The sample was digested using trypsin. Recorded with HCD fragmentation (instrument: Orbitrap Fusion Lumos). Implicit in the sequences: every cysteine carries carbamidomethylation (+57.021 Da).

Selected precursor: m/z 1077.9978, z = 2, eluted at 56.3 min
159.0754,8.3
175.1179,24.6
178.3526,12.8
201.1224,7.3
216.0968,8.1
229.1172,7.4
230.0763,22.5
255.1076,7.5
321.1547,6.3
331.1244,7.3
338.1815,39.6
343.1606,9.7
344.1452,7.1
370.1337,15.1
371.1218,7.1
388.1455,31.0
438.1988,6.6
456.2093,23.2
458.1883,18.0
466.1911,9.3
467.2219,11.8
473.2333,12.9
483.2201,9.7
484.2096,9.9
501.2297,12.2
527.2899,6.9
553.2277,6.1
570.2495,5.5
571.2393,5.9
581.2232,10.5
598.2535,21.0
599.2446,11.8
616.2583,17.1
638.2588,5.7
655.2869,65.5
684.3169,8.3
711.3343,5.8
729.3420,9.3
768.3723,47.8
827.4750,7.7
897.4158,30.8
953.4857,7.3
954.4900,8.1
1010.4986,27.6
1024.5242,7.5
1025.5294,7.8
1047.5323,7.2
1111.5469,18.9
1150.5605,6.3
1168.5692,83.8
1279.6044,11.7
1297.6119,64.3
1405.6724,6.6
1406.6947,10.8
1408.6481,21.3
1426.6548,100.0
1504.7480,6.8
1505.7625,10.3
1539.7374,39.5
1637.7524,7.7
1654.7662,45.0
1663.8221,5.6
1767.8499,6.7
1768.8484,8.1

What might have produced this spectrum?
GTNDLDIEEGTLEIGMEYR
Est. probability: 0.99
Alternatives: none in contention

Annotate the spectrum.
b(2)+ at 159.08; y(1)+ at 175.12; DL-CO internal at 201.12; TN internal at 216.10; DL internal at 229.12; ND internal at 230.08; b(3)-H2O+ at 255.11; y(2)-NH3+ at 321.15; TND internal at 331.12; y(2)+ at 338.18; NDL internal at 343.16; DLD internal at 344.15; b(4)-H2O+ at 370.13; b(4)-NH3+ at 371.12; b(4)+ at 388.15; NDLD internal at 458.19; y(3)+ at 467.22; a(5)+ at 473.23; b(5)-H2O+ at 483.22; b(5)-NH3+ at 484.21; b(5)+ at 501.23; b(6)+ at 616.26; y(5)-NH3+ at 638.26; y(5)+ at 655.29; b(7)-H2O+ at 711.33; b(7)+ at 729.34; y(6)+ at 768.37; y(7)+ at 897.42; y(8)+ at 1010.50; y(9)+ at 1111.55; y(10)-H2O+ at 1150.56; y(10)+ at 1168.57; y(11)-H2O+ at 1279.60; y(11)+ at 1297.61; y(12)-H2O+ at 1408.65; y(12)+ at 1426.65; y(13)+ at 1539.74; y(14)-NH3+ at 1637.75; y(14)+ at 1654.77; y(15)+ at 1767.85; y(15)+ 13C at 1768.85

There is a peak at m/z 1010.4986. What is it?
m/z 1010.4986 is due to y(8)+, that is, the last 8 residues (LEIGMEYR), charge 1+.

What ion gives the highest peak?
The signal at m/z 1426.6548 corresponds to y(12)+, namely the last 12 residues (EEGTLEIGMEYR), charge 1+.

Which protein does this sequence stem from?
V-type proton ATPase subunit B1 (VHA-B1, P11574), residues 2 to 20.

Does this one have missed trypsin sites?
Missed sites: 0.